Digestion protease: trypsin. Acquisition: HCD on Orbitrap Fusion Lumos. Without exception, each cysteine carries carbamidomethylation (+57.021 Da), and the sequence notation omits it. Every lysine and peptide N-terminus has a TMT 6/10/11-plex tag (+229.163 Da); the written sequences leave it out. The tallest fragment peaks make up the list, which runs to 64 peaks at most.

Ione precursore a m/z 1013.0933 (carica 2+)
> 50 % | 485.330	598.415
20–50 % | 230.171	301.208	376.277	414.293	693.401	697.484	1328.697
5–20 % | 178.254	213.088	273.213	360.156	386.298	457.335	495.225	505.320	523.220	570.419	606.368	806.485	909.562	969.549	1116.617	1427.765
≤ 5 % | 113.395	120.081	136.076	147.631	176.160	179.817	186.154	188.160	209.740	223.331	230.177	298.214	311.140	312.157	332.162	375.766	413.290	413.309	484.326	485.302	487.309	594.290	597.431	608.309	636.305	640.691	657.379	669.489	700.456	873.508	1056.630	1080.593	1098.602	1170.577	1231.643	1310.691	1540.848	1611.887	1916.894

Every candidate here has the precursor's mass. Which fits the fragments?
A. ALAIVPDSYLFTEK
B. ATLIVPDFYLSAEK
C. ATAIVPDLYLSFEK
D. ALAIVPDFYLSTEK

Answer: D
The b and y ion matches total 15 for A, 3 for B, 3 for C and 19 for D.

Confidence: near certain
Interpreted peaks: {"y(1)": 376.277, "y(2)": 505.320, "y(3)": 606.368, "y(4)": 693.401, "y(5)": 806.485, "y(6)": 969.549, "y(7)": 1116.617, "y(8)": 1231.643, "y(9)": 1328.697, "y(10)": 1427.765, "y(11)": 1540.848, "y(12)": 1611.887, "b(1)": 301.208, "b(2)": 414.293, "b(3)": 485.330, "b(4)": 598.415, "b(5)": 697.484, "b(7)": 909.562, "b(8)": 1056.630, "y(2)-H2O": 487.309, "y(7)-H2O": 1098.602, "y(9)-H2O": 1310.691, "a(1)": 273.213, "a(2)": 386.298, "a(3)": 457.335, "a(4)": 570.419, "a(5)": 669.489, "internal PD": 213.088, "internal LAI": 298.214, "internal FY": 311.140, "internal VPD": 312.157, "internal PDF": 360.156, "internal PDFY": 523.220, "internal PDFYL": 636.305, "F immonium": 120.081, "Y immonium": 136.076, "whole tag": 230.171}